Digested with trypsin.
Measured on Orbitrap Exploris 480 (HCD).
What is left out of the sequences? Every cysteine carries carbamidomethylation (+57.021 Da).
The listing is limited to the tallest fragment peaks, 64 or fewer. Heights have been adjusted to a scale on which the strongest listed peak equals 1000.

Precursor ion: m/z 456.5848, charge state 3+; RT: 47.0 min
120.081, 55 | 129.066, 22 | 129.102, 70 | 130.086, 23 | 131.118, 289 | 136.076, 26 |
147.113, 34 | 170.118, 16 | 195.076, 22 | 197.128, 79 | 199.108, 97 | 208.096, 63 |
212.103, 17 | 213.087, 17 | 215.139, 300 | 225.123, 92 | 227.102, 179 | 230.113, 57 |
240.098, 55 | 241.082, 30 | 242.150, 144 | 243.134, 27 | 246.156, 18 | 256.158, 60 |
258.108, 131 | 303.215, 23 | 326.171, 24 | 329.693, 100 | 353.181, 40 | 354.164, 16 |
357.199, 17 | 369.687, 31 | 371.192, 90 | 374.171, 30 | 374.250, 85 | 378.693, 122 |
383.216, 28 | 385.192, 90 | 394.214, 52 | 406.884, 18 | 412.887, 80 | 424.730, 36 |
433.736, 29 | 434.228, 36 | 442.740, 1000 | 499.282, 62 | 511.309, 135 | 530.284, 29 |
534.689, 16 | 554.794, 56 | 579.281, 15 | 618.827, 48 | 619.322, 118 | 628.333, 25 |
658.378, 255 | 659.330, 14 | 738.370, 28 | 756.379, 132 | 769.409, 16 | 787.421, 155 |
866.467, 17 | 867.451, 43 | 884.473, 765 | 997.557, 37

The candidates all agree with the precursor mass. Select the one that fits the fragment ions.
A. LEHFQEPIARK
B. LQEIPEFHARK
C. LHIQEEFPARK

LQEIPEFHARK, labeled B. b and y ions matched to peaks: 4 for A, 15 for B and 3 for C.

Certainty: secure, 99%
Peak labels:
120.081  imm F
129.102  y1-H2O
130.086  y1-NH3
147.113  y1
199.108  int(PE-CO)
215.139  int(EI-CO)
225.123  b2-NH3
227.102  int(PE)
230.113  int(QE-CO)
240.098  int(QE-H2O)
242.150  b2
243.134  int(EI)
256.158  y4(2+)
258.108  int(QE)
303.215  y2
329.693  y5(2+)
353.181  b3-H2O
354.164  b3-NH3
371.192  b3
374.171  int(PEF)
374.250  y3
394.214  y6(2+)
433.736  y7-H2O(2+)
434.228  y7-NH3(2+)
442.740  y7(2+)
499.282  y8(2+)
511.309  y4
554.794  y9-H2O(2+)
618.827  y10-H2O(2+)
619.322  y10-NH3(2+)
658.378  y5
738.370  int(PEFHAR)
769.409  y6-H2O
787.421  y6
866.467  y7-H2O
867.451  y7-NH3
884.473  y7
997.557  y8